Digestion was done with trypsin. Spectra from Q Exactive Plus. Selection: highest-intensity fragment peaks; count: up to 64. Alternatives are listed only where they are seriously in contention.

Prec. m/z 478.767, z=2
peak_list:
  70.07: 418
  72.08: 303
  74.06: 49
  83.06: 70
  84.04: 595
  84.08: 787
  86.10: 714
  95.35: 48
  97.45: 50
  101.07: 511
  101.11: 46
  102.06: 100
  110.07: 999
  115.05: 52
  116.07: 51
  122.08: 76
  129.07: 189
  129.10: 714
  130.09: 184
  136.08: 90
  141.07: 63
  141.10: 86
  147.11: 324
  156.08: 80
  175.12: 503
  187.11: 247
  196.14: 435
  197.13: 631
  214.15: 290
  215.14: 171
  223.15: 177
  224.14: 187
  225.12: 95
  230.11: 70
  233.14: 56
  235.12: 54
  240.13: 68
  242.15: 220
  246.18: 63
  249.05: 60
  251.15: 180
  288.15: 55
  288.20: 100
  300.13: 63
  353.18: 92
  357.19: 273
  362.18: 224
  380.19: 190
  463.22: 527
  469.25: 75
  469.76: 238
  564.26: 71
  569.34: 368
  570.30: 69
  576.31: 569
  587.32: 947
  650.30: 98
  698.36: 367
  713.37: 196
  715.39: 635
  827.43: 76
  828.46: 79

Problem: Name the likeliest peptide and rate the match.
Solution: QLQGNQLR (confident, 99%)

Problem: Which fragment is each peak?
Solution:
587.32,y5
86.10,Imm-L/I
715.39,y6
84.04,Imm-Q-NH3
101.07,a1
175.12,y1
698.36,y6-NH3
214.15,a2
469.76,p-H2O^2
242.15,b2
224.14,b2-H2O
288.20,y2
225.12,b2-NH3
353.18,b3-NH3
828.46,y7
570.30,y5-NH3
300.13,internal QGN